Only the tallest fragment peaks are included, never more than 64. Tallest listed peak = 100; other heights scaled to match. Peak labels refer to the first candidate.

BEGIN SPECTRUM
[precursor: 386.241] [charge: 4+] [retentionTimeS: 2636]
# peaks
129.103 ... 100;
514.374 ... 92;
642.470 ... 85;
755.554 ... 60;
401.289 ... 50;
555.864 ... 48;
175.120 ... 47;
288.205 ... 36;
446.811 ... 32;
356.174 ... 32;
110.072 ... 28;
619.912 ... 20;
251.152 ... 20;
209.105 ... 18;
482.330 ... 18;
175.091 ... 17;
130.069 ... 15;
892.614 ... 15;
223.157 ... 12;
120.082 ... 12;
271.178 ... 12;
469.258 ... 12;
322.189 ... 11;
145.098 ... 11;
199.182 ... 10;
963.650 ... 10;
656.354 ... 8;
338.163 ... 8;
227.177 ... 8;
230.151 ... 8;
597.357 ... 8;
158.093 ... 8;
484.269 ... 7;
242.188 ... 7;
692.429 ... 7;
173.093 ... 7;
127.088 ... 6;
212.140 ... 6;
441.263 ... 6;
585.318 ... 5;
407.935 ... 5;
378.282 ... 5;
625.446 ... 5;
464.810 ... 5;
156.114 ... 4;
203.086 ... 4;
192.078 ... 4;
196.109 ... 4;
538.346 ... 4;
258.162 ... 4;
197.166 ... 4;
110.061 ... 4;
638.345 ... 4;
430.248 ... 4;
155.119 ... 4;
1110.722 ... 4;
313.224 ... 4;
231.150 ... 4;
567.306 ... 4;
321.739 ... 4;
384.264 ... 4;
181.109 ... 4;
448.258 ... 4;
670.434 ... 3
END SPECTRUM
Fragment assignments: 175.120 is y(1) | 288.205 is y(2) | 401.289 is y(3) | 514.374 is y(4) | 642.470 is y(5) | 321.739 is y(5)²⁺ | 755.554 is y(6) | 378.282 is y(6)²⁺ | 892.614 is y(7) | 446.811 is y(7)²⁺ | 963.650 is y(8) | 482.330 is y(8)²⁺ | 1110.722 is y(9) | 555.864 is y(9)²⁺ | 619.912 is y(10)²⁺ | 670.434 is y(11)²⁺ | 203.086 is b(2) | 158.093 is y(1)-NH3 | 271.178 is y(2)-NH3 | 384.264 is y(3)-NH3 | 625.446 is y(5)-NH3 | 313.224 is y(5)-NH3²⁺ | 175.091 is a(2) | 145.098 is int(AT-CO) | 173.093 is int(AT) | 181.109 is int(AH-CO) | 199.182 is int(LL-CO) | 209.105 is int(AH) | 212.140 is int(TK-H2O) | 223.157 is int(HL-CO) | 227.177 is int(LL) | 230.151 is int(TK) | 242.188 is int(LK) | 251.152 is int(HL) | 322.189 is int(AHL) | 356.174 is int(FAH) | 448.258 is int(ATKF) | 469.258 is int(FAHL) | 484.269 is int(KFAH) | 110.072 is imm(H) | 120.082 is imm(F)
ID: MATKFAHLKLLLR
How sure: firm, 99%
Other candidates: none close
Mods: none | Intensity explained: 78% | Bond coverage: 11 of 12 | Taxon: Homo sapiens | Observed mass: 1540.935 Da | Residues the ladder does not order: M1-A2

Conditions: In terms of species, the sample is from Homo sapiens. Fragmentation = HCD.